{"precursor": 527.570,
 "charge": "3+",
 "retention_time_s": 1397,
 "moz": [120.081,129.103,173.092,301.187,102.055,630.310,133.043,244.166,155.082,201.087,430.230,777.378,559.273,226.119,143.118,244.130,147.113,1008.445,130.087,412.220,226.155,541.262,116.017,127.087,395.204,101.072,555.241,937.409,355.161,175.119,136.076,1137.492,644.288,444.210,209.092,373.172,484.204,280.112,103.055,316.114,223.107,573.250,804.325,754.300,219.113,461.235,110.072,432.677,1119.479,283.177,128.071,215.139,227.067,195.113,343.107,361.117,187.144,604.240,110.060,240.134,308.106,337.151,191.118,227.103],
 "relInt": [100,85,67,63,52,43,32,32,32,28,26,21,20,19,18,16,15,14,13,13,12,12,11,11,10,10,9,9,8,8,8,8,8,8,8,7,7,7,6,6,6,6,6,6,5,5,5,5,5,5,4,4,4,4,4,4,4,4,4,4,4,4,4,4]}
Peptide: AEDKEAC[Carbamidomethyl]FAEEGPK
Conf.: 0.99
Not ruled out: none
Elemental formula: C66H101N17O26S | Matched intensity: 83% | Protein: Albumin (ALB, A0A3Q2I2E9) | Species: Equus caballus | Peptide ends: one end was not made by the enzyme
Fragment assignments: y1 +K (147.113) | y2 +P (244.166) | y3 +G (301.187) | y4 +E (430.230) | y5 +E (559.273) | y6 +A (630.310) | y7 +F (777.378) | y8 +C[Carbamidomethyl] (937.409) | y9 +A (1008.445) | y10 +E (1137.492) | b2 +AE (201.087) | b3 +D (316.114) | b4 +K (444.210) | b5 +E (573.250) | b6 +A (644.288) | b7 +C[Carbamidomethyl] (804.325) | y1-H2O (129.103) | y1-NH3 (130.087) | y2-H2O (226.155) | y3-H2O (283.177) | y4-H2O (412.220) | y5-H2O (541.262) | y10-H2O (1119.479) | b5-H2O (555.241) | a2 (173.092) | internal GP-CO (127.087) | internal GP (155.082) | internal FA-CO (191.118) | internal FA (219.113) | internal DK (244.130) | internal C[Carbamidomethyl]F-CO (280.112) | internal C[Carbamidomethyl]F (308.106) | internal EAC[Carbamidomethyl]-H2O (343.107) | internal EDK-H2O (355.161) | internal EAC[Carbamidomethyl] (361.117) | internal EDK (373.172) | E immonium (102.055) | F immonium (120.081) | C(cam) immonium (133.043)

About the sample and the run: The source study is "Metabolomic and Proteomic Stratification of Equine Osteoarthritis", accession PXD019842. Sample: Equus caballus. Sample conditions: material: synovial fluid; extract: native (no depletion). The digest was prepared with trypsin. The instrument used was Q Exactive.